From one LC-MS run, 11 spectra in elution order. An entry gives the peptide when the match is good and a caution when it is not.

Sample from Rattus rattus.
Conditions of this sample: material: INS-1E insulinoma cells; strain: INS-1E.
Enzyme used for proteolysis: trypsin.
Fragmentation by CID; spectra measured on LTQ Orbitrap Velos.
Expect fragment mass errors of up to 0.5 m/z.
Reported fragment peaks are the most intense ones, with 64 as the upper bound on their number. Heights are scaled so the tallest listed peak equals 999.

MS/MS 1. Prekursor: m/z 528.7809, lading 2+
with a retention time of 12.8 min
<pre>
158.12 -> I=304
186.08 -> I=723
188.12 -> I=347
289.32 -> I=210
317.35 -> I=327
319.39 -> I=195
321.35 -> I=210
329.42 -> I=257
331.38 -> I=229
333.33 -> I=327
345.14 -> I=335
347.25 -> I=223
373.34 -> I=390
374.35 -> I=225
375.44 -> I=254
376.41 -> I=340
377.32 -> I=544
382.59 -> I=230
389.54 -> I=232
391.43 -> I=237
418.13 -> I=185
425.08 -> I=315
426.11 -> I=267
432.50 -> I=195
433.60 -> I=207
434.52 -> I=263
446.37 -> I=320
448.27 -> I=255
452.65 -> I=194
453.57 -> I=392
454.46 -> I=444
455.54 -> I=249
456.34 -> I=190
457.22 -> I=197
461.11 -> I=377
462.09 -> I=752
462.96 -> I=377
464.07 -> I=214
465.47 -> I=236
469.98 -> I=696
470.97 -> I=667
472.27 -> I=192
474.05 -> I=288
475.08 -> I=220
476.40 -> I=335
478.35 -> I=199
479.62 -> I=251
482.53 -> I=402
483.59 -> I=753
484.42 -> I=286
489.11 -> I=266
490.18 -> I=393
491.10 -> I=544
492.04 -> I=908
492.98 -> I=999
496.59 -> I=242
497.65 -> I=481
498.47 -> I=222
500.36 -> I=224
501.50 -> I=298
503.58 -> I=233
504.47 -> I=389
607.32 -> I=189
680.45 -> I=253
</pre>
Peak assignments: no ion series assigned
Likeliest peptide: none found

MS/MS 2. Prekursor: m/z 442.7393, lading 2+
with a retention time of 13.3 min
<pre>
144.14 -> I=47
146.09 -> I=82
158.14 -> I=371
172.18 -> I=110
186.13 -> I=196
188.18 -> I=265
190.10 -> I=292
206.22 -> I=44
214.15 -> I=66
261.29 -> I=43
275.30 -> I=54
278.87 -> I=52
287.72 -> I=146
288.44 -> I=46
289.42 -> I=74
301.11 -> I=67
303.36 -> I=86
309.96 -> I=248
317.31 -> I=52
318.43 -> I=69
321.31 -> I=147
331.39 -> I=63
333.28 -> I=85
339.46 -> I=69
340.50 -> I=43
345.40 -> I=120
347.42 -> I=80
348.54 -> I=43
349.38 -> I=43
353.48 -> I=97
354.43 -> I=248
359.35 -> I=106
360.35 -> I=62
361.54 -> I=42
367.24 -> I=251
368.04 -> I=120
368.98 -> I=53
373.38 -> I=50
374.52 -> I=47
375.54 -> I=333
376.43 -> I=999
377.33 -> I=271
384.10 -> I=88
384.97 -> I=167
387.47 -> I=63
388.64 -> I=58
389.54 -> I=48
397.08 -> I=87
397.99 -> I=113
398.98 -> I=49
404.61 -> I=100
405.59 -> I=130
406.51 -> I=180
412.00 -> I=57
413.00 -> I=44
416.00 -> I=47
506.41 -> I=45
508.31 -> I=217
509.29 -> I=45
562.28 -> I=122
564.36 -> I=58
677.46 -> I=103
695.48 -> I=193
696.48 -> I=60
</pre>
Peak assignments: no ion series assigned
Likeliest peptide: not identified

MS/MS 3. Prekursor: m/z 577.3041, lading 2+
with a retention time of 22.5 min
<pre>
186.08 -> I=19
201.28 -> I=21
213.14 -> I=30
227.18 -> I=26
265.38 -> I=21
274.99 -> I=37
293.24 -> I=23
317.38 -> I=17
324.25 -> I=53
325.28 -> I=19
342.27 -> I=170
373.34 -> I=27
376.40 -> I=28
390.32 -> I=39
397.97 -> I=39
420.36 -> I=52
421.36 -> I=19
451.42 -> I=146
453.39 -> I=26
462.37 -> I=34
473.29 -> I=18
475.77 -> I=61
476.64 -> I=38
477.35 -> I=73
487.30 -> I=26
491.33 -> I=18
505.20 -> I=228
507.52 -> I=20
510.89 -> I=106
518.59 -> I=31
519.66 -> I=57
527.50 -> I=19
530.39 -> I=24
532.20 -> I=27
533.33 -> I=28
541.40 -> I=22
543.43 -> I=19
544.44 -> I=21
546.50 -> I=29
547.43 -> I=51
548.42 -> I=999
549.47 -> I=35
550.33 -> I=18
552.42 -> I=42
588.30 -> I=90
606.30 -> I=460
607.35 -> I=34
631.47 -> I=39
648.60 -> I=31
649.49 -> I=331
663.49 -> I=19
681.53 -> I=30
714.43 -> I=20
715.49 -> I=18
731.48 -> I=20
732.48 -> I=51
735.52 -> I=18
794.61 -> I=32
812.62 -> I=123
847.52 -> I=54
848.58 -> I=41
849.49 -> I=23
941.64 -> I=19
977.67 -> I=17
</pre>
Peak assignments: no ion series assigned
Likeliest peptide: unidentified

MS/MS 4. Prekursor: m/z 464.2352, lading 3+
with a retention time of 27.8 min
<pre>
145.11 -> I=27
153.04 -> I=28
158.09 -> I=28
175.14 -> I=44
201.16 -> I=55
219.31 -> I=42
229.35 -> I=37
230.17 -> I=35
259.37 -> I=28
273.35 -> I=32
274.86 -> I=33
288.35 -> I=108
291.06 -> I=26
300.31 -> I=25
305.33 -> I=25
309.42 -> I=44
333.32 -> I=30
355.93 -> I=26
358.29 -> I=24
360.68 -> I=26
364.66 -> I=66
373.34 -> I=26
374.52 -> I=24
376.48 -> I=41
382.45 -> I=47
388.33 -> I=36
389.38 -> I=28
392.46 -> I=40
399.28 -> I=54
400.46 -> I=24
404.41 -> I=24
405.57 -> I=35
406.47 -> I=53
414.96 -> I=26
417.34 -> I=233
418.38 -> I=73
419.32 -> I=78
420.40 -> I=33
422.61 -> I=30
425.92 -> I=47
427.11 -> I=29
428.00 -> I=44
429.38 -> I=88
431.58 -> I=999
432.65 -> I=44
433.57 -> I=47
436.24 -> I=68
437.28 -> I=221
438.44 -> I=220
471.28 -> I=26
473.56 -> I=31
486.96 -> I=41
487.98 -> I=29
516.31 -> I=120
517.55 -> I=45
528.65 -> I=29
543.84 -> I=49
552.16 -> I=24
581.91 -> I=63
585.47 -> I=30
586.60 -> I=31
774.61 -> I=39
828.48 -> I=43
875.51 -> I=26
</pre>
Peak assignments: no ion series assigned
Likeliest peptide: not identified

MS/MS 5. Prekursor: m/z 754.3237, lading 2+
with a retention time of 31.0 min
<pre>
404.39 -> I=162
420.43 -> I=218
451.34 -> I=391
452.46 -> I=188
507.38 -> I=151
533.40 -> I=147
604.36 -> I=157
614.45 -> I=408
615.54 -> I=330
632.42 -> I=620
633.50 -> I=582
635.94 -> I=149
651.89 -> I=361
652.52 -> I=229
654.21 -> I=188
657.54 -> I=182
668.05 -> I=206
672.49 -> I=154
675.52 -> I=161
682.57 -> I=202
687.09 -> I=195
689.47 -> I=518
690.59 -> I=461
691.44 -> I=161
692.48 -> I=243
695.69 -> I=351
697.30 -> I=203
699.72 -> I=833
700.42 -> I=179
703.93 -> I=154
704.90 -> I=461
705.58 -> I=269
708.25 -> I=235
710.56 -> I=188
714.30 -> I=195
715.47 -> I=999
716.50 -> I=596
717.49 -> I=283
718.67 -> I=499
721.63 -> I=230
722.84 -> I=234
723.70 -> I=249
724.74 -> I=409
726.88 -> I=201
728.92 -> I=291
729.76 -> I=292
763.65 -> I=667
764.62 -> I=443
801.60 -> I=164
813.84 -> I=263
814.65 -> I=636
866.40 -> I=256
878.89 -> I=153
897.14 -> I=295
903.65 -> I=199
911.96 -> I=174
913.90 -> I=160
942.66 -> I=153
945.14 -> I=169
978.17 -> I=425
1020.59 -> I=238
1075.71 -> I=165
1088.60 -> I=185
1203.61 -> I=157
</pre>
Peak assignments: no ion series assigned
Likeliest peptide: unknown

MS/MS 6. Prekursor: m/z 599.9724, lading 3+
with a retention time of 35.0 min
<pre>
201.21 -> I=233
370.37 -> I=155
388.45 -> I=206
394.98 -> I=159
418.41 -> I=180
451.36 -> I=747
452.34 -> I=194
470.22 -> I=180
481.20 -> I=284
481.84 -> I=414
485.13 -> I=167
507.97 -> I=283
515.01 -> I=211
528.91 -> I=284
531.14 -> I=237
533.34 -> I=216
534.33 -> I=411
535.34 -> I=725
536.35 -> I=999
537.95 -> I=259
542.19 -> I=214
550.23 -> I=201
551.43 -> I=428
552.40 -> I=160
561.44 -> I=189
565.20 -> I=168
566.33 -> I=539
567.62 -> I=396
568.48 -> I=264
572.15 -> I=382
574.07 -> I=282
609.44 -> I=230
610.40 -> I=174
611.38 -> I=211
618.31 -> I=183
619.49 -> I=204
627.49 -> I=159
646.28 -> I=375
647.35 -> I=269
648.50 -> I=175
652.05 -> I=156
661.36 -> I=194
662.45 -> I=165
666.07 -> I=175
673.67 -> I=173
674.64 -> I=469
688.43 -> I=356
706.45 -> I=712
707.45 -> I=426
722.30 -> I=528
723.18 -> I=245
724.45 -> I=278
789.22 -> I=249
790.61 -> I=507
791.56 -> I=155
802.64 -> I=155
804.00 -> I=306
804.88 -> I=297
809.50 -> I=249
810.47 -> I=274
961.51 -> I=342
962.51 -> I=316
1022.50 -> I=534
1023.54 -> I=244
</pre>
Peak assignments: no ion series assigned
Likeliest peptide: unknown

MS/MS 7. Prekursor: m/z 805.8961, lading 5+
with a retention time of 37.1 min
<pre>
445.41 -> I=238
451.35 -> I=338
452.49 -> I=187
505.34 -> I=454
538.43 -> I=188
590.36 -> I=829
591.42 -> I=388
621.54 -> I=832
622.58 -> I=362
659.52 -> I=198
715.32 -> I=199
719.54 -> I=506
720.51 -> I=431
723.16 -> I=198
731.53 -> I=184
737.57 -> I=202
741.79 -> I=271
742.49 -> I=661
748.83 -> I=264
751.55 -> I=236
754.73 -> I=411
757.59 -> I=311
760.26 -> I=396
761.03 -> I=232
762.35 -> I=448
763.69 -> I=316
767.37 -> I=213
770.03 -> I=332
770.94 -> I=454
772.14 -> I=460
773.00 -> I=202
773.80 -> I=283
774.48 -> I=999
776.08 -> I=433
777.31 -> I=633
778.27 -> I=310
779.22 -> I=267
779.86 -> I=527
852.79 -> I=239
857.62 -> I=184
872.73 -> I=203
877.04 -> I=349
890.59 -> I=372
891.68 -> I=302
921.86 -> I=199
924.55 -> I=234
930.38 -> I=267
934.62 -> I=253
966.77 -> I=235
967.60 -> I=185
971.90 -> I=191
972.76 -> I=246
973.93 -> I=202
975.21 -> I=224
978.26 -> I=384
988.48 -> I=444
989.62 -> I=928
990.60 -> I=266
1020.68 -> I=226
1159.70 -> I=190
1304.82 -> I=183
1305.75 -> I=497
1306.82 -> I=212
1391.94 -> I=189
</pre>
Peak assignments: no ion series assigned
Likeliest peptide: not identified

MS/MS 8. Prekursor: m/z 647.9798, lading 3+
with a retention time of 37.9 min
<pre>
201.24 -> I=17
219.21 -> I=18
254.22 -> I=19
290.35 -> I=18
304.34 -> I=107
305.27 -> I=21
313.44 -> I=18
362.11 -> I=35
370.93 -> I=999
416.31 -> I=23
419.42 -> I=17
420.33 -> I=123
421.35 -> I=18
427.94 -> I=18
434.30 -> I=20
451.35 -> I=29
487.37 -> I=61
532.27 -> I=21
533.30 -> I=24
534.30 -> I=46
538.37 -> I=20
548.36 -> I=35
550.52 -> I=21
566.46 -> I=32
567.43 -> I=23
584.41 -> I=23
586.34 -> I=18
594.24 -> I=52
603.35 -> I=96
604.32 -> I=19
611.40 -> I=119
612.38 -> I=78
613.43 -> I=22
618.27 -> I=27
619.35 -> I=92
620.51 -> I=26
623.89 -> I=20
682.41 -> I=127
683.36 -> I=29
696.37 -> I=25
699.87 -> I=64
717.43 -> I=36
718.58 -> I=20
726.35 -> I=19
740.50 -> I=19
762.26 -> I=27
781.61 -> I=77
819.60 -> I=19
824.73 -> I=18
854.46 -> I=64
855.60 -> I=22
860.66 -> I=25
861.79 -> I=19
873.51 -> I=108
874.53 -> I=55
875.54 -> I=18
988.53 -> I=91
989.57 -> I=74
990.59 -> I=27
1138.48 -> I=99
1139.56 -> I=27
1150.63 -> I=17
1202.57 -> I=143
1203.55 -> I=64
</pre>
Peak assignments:
y7++ 370.93
b7 1202.57
b7 iso1 1203.55
y5 487.37
b3 696.37
y4 416.31
y10++ 550.52
y11++ 623.89
y7 740.50
Likeliest peptide: (itraq8)-M(ox)EDFEDDPRALGAR (about even, 60%); else something unlisted (about even, 40%)

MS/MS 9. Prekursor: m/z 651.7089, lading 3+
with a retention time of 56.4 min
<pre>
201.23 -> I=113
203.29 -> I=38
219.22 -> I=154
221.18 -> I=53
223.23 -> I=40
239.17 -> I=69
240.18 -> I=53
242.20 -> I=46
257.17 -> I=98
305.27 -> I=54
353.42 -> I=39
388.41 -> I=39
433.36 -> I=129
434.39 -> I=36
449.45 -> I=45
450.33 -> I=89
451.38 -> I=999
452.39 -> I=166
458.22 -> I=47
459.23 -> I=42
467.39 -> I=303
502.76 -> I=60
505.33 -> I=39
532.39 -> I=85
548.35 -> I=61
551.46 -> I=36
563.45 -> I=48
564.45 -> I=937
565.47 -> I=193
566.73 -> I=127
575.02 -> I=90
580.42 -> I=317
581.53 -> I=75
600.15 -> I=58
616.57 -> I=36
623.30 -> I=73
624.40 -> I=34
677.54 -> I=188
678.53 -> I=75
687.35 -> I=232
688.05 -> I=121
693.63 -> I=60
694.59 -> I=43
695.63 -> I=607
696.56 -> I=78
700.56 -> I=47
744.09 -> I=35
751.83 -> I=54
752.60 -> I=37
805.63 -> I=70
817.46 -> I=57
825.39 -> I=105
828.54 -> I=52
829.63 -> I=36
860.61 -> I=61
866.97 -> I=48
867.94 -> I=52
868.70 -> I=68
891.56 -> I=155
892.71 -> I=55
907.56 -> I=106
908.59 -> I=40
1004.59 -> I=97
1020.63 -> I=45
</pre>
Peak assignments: no ion series assigned
Likeliest peptide: no peptide assigned

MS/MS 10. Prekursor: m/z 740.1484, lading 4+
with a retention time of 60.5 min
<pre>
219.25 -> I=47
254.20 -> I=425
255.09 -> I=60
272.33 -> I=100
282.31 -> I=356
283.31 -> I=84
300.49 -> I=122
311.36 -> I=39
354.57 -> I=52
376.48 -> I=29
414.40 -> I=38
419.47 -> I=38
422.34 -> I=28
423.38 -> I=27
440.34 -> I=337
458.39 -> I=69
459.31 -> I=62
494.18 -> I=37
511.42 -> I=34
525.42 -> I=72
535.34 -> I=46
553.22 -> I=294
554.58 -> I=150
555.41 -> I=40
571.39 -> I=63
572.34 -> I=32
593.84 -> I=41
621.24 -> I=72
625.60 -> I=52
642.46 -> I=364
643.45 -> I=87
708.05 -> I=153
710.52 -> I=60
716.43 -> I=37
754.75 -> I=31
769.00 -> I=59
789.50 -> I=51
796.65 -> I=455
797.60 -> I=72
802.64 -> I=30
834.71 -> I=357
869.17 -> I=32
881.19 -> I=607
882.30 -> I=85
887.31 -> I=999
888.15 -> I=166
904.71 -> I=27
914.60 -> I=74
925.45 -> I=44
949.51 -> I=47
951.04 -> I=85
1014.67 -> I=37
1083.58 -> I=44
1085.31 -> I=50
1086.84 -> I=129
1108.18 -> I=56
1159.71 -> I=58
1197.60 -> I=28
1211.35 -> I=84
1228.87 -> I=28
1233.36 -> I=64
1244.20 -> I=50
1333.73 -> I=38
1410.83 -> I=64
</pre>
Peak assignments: no ion series assigned
Likeliest peptide: unassigned

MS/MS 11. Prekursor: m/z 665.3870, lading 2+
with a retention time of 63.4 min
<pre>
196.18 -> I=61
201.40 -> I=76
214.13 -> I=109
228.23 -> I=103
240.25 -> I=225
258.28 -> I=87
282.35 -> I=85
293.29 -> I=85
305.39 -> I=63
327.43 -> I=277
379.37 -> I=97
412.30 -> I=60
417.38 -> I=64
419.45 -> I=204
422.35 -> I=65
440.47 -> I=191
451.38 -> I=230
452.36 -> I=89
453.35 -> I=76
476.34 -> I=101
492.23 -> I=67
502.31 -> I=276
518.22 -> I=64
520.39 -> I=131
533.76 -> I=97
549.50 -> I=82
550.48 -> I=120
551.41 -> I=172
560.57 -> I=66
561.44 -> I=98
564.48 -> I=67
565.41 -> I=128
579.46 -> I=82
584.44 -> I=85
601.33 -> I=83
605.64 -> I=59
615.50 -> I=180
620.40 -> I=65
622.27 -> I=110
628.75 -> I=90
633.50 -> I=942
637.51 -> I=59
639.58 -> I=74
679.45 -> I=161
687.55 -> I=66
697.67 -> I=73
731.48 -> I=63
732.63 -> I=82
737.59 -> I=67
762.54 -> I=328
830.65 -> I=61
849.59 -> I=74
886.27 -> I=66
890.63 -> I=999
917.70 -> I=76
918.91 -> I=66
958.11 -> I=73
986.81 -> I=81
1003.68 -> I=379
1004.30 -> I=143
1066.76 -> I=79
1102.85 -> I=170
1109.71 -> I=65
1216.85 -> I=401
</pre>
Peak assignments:
y3-H2O 633.50
y1 451.38
b2 419.45
b4 679.45
b3 550.48
y1 iso1 452.36
y2 564.48
Likeliest peptide: (itraq8)-GGMESLK(itraq8) (less likely, 35%); else something unlisted (more likely than not, 65%)